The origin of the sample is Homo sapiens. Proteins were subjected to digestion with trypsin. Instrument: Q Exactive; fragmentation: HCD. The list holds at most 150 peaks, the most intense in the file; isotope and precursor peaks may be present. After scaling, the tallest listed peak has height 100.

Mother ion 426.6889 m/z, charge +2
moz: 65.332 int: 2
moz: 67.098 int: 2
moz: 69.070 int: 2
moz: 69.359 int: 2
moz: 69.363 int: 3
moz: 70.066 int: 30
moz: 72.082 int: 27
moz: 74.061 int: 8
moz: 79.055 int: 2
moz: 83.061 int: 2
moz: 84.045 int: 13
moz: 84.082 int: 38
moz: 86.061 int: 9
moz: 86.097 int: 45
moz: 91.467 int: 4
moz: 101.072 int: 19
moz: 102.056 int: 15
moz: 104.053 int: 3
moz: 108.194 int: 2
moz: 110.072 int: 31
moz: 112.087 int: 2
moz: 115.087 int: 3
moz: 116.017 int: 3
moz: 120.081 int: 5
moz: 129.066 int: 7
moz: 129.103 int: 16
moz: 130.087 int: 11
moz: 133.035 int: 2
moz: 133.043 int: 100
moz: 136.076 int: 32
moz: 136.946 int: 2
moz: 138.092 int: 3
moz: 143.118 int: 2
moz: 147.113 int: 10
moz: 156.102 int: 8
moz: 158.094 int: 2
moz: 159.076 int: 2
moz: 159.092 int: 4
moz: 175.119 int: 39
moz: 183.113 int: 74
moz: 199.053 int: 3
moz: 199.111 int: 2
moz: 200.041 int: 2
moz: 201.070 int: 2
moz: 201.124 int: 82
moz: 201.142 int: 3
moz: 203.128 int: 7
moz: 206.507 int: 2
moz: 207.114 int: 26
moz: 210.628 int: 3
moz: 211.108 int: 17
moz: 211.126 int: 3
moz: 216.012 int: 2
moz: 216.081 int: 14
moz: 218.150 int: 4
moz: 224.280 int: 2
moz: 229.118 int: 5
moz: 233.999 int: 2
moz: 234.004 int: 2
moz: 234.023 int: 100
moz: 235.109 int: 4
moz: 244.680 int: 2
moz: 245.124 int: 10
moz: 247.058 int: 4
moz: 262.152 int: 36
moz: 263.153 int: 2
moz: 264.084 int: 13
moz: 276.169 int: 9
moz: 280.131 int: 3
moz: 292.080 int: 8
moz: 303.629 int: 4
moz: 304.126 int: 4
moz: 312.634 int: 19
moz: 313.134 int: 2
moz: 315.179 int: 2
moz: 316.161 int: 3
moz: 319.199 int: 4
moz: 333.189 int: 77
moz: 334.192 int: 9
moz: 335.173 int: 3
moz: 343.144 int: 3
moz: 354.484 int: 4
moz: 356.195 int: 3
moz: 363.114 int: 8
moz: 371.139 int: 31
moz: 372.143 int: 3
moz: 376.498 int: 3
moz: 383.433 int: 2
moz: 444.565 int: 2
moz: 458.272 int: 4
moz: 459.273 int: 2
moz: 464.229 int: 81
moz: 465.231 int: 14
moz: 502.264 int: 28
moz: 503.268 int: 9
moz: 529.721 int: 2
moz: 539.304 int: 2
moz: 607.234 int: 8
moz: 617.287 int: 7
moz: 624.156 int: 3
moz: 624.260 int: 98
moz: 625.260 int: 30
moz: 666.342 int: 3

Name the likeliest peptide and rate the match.
EVC(cam)MASR
Assignment confidence: almost certain

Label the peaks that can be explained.
175.119 y1, 262.152 y2, 333.189 y3, 464.229 y4, 624.260 y5, 312.634 y5^2, 229.118 b2, 158.094 y1-17, 245.124 y2-17, 315.179 y3-18, 316.161 y3-17, 607.234 y5-17, 303.629 y5-18^2, 211.108 b2-18, 371.139 b3-18, 102.056 a1, 201.124 a2, 159.076 int. AS, 264.084 int. C(cam)M-28, 292.080 int. C(cam)M, 363.114 int. C(cam)MA, 72.082 immonium V, 84.045 immonium E-18, 104.053 immonium M, 112.087 immonium R-17, 133.043 immonium C(cam), 263.153 y2 isotope, 313.134 y5^2 isotope, 334.192 y3 isotope, 372.143 b3-18 isotope, 465.231 y4 isotope, 625.260 y5 isotope

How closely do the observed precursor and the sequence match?
The computed m/z is 426.6888; the error is therefore +0.3 ppm.